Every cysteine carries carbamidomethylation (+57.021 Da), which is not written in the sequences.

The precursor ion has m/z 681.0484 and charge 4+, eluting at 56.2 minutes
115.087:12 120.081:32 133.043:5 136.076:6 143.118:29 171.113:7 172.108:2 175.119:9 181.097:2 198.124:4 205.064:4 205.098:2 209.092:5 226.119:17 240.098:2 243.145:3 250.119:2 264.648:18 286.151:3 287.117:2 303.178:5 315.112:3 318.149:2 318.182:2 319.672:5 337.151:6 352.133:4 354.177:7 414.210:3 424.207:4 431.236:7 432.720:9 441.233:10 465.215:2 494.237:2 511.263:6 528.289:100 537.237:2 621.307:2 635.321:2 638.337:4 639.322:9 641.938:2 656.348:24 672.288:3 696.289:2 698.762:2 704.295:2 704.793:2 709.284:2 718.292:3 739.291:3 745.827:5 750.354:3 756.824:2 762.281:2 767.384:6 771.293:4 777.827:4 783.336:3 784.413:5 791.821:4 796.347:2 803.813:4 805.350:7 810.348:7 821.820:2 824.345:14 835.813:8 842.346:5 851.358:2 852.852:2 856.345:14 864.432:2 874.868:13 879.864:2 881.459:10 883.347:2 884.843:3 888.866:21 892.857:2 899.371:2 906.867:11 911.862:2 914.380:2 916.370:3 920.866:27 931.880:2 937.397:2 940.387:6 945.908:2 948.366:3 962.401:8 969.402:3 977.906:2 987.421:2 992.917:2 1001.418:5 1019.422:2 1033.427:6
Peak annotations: 175.119 (y1), 303.178 (y2), 431.236 (y3), 528.289 (y4), 264.648 (y4++), 656.348 (y5), 784.413 (y6), 881.459 (y7), 441.233 (y7++), 756.824 (y12++), 805.350 (y13++), 962.401 (y16++), 171.113 (b2), 318.182 (b3), 635.321 (b6), 286.151 (y2-NH3), 414.210 (y3-NH3), 511.263 (y4-NH3), 639.322 (y5-NH3), 767.384 (y6-NH3), 864.432 (y7-NH3), 432.720 (y7-NH3++), 704.793 (y11-NH3++), 796.347 (y13-H2O++), 143.118 (a2), 198.124 (int(PQ-CO)), 205.064 (int(GM(ox))), 205.098 (int(FG)), 226.119 (int(PQ)), 315.112 (int(PGC)), 318.149 (int(GM(ox)I)), 352.133 (int(FGM(ox))), 354.177 (int(PQQ)), 465.215 (int(IFGM(ox))), 120.081 (imm(F)), 133.043 (imm(C(cam))), 136.076 (imm(Y))
Potential peptides:
* GIFGM(ox)IYPGCPSTFEEPQQPQQR with a calcium ion in place of two protons (+37.947 Da) (unlocalised): 90%
Protein: Glycinin G1 (GY1, P04776) | Protein's organism: Glycine max | Precursor neutral mass: 2720.164 Da

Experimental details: Protease: trypsin. Mass spectrometer: Orbitrap Exploris 480. Fragmentation method: HCD.